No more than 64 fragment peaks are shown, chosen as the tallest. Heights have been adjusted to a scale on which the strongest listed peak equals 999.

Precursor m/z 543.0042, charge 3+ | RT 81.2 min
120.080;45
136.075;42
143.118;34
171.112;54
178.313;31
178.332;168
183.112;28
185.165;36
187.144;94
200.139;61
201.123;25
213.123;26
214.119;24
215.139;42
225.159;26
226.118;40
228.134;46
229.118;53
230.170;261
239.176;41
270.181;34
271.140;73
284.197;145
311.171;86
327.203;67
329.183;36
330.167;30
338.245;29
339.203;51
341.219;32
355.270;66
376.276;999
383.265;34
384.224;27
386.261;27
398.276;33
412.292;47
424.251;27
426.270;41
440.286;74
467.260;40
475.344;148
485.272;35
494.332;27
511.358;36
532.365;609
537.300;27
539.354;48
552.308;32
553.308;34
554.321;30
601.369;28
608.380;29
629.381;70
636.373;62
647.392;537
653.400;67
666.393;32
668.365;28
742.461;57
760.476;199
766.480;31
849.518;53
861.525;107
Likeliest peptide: LGLVGVNLTLDGVK(+229.16) - 0.99
Mods: a TMT 6/10/11-plex tag on K14
Elemental formula: C71[13C]4H132N17[15N]O21
Theoretical neutral mass: 1625.9919 Da
Matched intensity: 81%
Bonds covered: 12 of 13
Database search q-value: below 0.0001
Species: Homo sapiens
Measured neutral mass: 1625.991 Da
Order taken from the database: L1-G2
Explained peaks: 376.276: y1, 475.344: y2, 532.365: y3, 647.392: y4, 760.476: y5, 861.525: y6, 171.112: b2, 284.197: b3, 383.265: b4, 440.286: b5, 539.354: b6, 653.400: b7, 766.480: b8, 629.381: y4-H2O, 742.461: y5-H2O, 636.373: b7-NH3, 849.518: b9-H2O, 143.118: a2, 355.270: a4, 412.292: a5, 511.358: a6, 187.144: int. LT-CO, 200.139: int. NL-CO, 201.123: int. LD-CO, 214.119: int. VN, 215.139: int. LT, 228.134: int. NL, 229.118: int. LD, 270.181: int. GLV, 271.140: int. GVN, 311.171: int. NLT-H2O, 327.203: int. VNL, 329.183: int. NLT, 330.167: int. TLD, 384.224: int. GVNL, 230.170: whole tag

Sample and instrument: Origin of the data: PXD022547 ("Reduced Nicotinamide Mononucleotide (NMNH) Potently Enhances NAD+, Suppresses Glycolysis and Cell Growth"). Source organism: Homo sapiens. Recorded for this sample: material: cultured cells. Digestion was done with trypsin. Instrument and fragmentation method: Orbitrap Fusion Lumos, HCD.